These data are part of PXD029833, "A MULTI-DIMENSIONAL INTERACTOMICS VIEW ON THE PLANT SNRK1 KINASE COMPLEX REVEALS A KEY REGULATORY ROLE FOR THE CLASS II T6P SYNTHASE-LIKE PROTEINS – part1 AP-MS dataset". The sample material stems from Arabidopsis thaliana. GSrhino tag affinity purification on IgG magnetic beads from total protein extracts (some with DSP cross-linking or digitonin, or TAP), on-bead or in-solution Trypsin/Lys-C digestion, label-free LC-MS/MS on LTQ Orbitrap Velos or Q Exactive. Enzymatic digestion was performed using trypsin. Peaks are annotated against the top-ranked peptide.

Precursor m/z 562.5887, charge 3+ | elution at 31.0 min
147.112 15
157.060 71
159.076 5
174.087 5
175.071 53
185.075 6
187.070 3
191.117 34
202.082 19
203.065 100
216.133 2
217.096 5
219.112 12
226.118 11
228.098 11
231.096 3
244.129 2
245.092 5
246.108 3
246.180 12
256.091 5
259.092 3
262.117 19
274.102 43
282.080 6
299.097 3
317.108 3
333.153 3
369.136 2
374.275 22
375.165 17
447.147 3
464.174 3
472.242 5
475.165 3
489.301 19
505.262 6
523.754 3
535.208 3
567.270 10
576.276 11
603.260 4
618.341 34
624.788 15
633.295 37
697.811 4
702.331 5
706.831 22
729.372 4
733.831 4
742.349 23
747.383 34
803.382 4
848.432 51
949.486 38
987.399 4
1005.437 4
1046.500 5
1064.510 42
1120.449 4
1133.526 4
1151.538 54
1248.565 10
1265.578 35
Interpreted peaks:
- 147.112: y1
- 246.180: y2
- 374.275: y3
- 489.301: y4
- 618.341: y5
- 747.383: y6
- 848.432: y7
- 949.486: y8
- 1064.510: y9
- 1151.538: y10
- 576.276: y10^2
- 1265.578: y11
- 633.295: y11^2
- 706.831: y12^2
- 742.349: y13^2
- 203.065: b2
- 274.102: b3
- 535.208: b5
- 729.372: y6-H2O
- 1046.500: y9-H2O
- 523.754: y9-H2O^2
- 1133.526: y10-H2O
- 567.270: y10-H2O^2
- 1248.565: y11-NH3
- 733.831: y13-NH3^2
- 256.091: b3-H2O
- 175.071: a2
- 246.108: a3
- 159.076: int. DA-CO
- 174.087: int. NS-CO
- 187.070: int. DA
- 191.117: int. AF-CO
- 202.082: int. NS
- 216.133: int. DK-CO
- 219.112: int. AF
- 231.096: int. TE
- 244.129: int. DK
- 259.092: int. EE
- 262.117: int. FN
- 299.097: int. NSD-H2O
- 317.108: int. NSD
- 333.153: int. AFN
- 464.174: int. FNSD
- 475.165: int. TEED
Ranked matches: {"SDAFNSDTTEEDKVK": "almost certain, 99%"}
Modifications: none
Precursor error: +0.9 ppm
Intensity explained: 81%
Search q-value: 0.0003
Measured neutral mass: 1684.744 Da
Order not shown by the fragments: S1-D2